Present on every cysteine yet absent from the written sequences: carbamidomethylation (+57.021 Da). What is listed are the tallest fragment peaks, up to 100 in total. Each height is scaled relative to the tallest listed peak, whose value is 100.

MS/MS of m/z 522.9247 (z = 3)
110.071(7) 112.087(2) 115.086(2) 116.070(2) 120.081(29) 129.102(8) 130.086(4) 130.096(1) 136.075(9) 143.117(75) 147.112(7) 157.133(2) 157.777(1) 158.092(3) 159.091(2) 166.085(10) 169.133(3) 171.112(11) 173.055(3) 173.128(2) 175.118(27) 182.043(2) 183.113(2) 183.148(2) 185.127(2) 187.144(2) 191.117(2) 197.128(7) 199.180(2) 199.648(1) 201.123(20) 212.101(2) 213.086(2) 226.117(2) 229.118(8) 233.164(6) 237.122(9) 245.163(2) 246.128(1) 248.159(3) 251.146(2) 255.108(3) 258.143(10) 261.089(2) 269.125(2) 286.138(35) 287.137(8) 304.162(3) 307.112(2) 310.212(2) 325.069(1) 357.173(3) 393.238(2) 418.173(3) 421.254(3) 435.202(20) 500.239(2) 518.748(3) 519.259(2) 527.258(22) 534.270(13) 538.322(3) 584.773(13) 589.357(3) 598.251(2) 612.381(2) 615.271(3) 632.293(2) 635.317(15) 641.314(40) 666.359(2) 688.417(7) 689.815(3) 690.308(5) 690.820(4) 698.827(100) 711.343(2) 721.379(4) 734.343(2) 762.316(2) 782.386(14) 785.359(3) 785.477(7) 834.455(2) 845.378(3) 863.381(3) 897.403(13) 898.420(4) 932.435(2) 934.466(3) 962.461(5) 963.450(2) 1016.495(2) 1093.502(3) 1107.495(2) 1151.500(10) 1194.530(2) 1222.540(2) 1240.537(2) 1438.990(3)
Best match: GIDLDRDFTVMER (99%)
Molecular formula: C66H107N19O23S
Calculated monoisotopic mass: 1565.7508 Da
Mass error: +0.9 ppm
Explained intensity: 70%
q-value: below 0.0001
Organism: Mytilus edulis
Precursor neutral mass: 1565.752 Da
Residues the ladder does not order: G1-I2
Peaks accounted for:
imm(R-NH3): 112.087
imm(F): 120.081
a2: 143.117
y1-NH3: 158.092
b2: 171.112
int. TV-CO: 173.128
y1: 175.118
int. TV-H2O: 183.113
int. TV: 201.123
int. ID: 229.118
a3: 258.143
int. ME: 261.089
b3: 286.138
y2-NH3: 287.137
y2: 304.162
y3-NH3: 418.173
y3: 435.202
y8-NH3++: 518.748
y8++: 527.258
y4: 534.270
y9++: 584.773
y5: 635.317
y10++: 641.314
y11-H2O++: 689.815
y11-NH3++: 690.308
y11++: 698.827
y6: 782.386
y7: 897.403
b8: 932.435
y9-NH3: 1151.500

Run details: Material from Mytilus edulis was analysed. Sample details: material: digestive gland mitochondria; extract: phosphoprotein enrichment; treatment: normoxic control. Cleavage enzyme: trypsin. MS instrument: Q Exactive.